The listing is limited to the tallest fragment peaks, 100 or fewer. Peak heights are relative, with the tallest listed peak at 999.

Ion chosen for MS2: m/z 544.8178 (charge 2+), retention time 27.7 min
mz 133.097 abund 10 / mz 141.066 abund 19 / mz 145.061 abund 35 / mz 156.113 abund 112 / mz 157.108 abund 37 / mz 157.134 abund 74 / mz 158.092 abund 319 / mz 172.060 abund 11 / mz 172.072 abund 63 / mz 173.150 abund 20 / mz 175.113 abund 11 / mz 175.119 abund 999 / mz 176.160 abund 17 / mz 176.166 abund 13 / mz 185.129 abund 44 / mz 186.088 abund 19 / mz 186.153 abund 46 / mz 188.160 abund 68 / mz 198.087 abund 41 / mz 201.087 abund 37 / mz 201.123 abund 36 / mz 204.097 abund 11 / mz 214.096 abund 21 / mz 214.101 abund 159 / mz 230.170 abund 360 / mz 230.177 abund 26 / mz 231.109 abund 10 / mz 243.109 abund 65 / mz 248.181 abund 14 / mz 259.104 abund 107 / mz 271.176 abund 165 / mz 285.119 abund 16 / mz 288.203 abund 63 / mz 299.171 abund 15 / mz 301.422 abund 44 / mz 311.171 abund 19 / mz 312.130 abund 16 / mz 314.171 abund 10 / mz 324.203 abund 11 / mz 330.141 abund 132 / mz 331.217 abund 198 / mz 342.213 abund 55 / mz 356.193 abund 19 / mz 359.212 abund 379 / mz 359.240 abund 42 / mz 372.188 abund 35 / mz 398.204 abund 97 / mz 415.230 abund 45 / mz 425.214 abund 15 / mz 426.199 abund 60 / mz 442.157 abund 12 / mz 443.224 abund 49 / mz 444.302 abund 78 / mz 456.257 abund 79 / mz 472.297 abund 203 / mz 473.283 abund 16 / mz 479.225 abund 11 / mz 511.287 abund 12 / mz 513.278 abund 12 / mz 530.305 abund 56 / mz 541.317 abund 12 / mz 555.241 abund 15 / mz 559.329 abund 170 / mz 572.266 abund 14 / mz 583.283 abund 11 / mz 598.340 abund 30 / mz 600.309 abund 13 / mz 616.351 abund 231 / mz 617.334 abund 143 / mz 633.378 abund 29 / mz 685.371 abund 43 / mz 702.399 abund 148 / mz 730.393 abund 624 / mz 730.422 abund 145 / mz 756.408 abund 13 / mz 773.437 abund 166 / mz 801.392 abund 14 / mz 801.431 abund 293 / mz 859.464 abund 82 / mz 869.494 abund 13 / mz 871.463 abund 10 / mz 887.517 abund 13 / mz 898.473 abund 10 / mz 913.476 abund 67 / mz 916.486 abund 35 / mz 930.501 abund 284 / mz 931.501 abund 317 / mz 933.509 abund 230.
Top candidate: (tmt)-EISGNALR, 99%
Modifications: a TMT 6/10/11-plex tag on the N-terminus
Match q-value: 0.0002
Observed mass: 1087.621 Da
Peak identities: y1+ 175.119 | y2+ 288.203 | y3+ 359.240 | y4+ 473.283 | y5+ 530.305 | y6+ 617.334 | y7+ 730.422 | b1+ 359.212 | b2+ 472.297 | b3+ 559.329 | b4+ 616.351 | b5+ 730.393 | b6+ 801.431 | y1-H2O+ 157.108 | y1-NH3+ 158.092 | y2-NH3+ 271.176 | y3-NH3+ 342.213 | y4-NH3+ 456.257 | y5-NH3+ 513.278 | y6-NH3+ 600.309 | b3-H2O+ 541.317 | b4-H2O+ 598.340 | a1+ 331.217 | a2+ 444.302 | a5+ 702.399 | a6+ 773.437 | int. SG 145.061 | int. AL-CO 157.134 | int. GN 172.072 | int. AL 185.129 | int. NA 186.088 | int. IS 201.123 | int. GNA 243.109 | int. SGN 259.104 | int. NAL 299.171 | int. SGNA 330.141 | int. GNAL 356.193 | int. ISGN 372.188 | whole tag 230.170

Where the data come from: In terms of species, the sample is from Mus musculus. Hippocampus extracted with RIPA; insoluble pellet in 8 M urea/2% SDS, in-gel digestion, TMT labeling, basic pH RP-HPLC into 80 fractions, 2.5 h C18 nanoLC gradient, Q Exactive HF data-dependent MS/MS. Sample conditions: run type: fraction series; material: hippocampus; time: 12 months of age; extract: RIPA-insoluble fraction (8 M urea, 2% SDS); tmt mix: wild type and N40K transgenic; fraction: 33. Proteolysis: trypsin. Fragment spectra were generated by HCD and measured on Q Exactive HF.